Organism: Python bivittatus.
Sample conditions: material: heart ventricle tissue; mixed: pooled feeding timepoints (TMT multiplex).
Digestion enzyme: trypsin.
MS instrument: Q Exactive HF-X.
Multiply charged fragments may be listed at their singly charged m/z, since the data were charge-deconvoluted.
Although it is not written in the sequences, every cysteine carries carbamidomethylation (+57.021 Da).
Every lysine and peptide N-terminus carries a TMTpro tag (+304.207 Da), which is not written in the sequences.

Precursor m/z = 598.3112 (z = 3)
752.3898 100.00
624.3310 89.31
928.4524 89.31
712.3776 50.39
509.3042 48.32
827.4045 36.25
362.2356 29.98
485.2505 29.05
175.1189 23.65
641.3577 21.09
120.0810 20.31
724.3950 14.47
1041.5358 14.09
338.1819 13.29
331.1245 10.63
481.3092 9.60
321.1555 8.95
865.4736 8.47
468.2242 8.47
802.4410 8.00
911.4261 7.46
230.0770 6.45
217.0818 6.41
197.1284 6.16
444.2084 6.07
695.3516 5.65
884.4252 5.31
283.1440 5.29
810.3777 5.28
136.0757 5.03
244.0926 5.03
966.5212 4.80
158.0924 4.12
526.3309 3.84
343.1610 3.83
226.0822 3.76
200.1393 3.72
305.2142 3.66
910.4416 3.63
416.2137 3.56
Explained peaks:
175.1189  y(1)
338.1819  y(2)
485.2505  y(3)
712.3776  y(5)
827.4045  y(6)
928.4524  y(7)
1041.5358  y(8)
362.2356  b(1)
509.3042  b(2)
624.3310  b(3)
752.3898  b(4)
865.4736  b(5)
966.5212  b(6)
158.0924  y(1)-NH3
321.1555  y(2)-NH3
468.2242  y(3)-NH3
695.3516  y(5)-NH3
810.3777  y(6)-NH3
910.4416  y(7)-H2O
911.4261  y(7)-NH3
481.3092  a(2)
724.3950  a(4)
217.0818  internal TD
230.0770  internal DN
244.0926  internal DQ
331.1245  internal TDN
343.1610  internal DNI
444.2084  internal ITDN
120.0810  Imm-F
136.0757  Imm-Y
305.2142  cleaved tag
Best candidate: GFDQITDNIFYR 99%
Theoretical neutral mass: 1791.9116 Da; Mass error: +0.1 ppm; Explained intensity: 92%; From protein: Complex III subunit 9 (LOC103059758, A0A9F2WAN4); Observed mass: 1791.912 Da